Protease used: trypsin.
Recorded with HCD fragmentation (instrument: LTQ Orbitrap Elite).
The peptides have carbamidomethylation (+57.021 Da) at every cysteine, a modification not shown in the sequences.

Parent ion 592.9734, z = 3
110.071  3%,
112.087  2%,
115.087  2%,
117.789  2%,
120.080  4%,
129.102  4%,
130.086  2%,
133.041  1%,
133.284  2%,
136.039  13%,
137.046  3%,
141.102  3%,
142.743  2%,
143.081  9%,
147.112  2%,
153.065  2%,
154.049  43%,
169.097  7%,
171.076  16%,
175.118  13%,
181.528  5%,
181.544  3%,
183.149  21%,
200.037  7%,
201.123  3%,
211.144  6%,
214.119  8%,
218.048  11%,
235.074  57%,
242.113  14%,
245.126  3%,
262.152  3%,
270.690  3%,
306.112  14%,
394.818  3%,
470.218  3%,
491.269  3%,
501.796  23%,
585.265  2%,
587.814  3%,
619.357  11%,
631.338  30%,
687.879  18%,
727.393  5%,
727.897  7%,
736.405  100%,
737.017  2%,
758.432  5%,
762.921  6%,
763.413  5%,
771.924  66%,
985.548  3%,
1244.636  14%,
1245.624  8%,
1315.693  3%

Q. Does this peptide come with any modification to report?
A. Yes. What should be reported: oxidation on M2.

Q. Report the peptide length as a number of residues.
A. Residues: 16.

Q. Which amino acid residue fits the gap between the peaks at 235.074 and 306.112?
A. Delta = 71.038; match: alanine (A) (residue mass 71.037).

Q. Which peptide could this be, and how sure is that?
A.
* SM[Oxidation]APISGDNIRPFISR, firm

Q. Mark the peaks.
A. Imm-R-NH3 112.087; Imm-F 120.080; int AP-CO 141.102; int AP 169.097; b2-CH4SO 171.076; y1 175.118; int PI-CO 183.149; int IS 201.123; int PI 211.144; b2 235.074; b3-CH4SO 242.113; y2-NH3 245.126; y2 262.152; b3 306.112; y13^3 491.269; y8^2 501.796; b6-H2O 585.265; y10^2 587.814; y5 619.357; y11^2 631.338; y12^2 687.879; y13-H2O^2 727.393; y13-NH3^2 727.897; y13^2 736.405; y6-NH3 758.432; y14-H2O^2 762.921; y14-NH3^2 763.413; y14^2 771.924; y11-NH3 1244.636